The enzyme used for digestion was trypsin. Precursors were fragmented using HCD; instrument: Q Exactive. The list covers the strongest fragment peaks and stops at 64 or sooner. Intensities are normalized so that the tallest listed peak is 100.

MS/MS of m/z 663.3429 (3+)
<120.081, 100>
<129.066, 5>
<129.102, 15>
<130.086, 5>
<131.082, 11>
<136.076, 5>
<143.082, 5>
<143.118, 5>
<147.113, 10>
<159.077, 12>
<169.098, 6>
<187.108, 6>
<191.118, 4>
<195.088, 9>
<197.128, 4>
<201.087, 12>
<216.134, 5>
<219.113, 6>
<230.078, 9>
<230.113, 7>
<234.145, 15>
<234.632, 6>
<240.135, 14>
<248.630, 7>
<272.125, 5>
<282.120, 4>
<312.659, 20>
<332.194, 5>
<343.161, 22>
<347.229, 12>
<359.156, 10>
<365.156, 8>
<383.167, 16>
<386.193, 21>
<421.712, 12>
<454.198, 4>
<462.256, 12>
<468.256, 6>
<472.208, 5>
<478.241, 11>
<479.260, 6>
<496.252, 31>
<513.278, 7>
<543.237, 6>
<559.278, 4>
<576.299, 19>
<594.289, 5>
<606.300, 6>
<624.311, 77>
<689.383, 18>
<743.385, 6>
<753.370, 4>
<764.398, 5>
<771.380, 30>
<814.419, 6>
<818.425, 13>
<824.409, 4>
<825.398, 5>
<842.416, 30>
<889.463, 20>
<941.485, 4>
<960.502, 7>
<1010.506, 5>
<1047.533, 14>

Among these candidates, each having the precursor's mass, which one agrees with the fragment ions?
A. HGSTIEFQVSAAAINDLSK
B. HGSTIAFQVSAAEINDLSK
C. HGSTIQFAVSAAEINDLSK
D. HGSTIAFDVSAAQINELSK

C fits best. Count of matched b and y ions: 11 for A, 18 for B, 22 for C and 8 for D.

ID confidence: 0.99
Assigned peaks: 147.113 (y1), 234.145 (y2), 347.229 (y3), 462.256 (y4), 576.299 (y5), 689.383 (y6), 818.425 (y7), 889.463 (y8), 960.502 (y9), 1047.533 (y10), 195.088 (b2), 282.120 (b3), 383.167 (b4), 496.252 (b5), 248.630 (b5++), 624.311 (b6), 312.659 (b6++), 771.380 (b7), 386.193 (b7++), 842.416 (b8), 421.712 (b8++), 941.485 (b9), 129.102 (y1-H2O), 130.086 (y1-NH3), 216.134 (y2-H2O), 559.278 (y5-NH3), 365.156 (b4-H2O), 478.241 (b5-H2O), 606.300 (b6-H2O), 753.370 (b7-H2O), 824.409 (b8-H2O), 1010.506 (b10-H2O), 468.256 (a5), 743.385 (a7), 814.419 (a8), 131.082 (int(SA-CO)), 143.082 (int(AA)), 159.077 (int(SA)), 169.098 (int(VS-H2O)), 187.108 (int(VS)), 191.118 (int(FA-CO)), 201.087 (int(AE)), 219.113 (int(FA)), 230.078 (int(ND)), 230.113 (int(SAA)), 272.125 (int(AAE)), 343.161 (int(IND)), 359.156 (int(SAAE)), 472.208 (int(EIND)), 120.081 (Imm-F)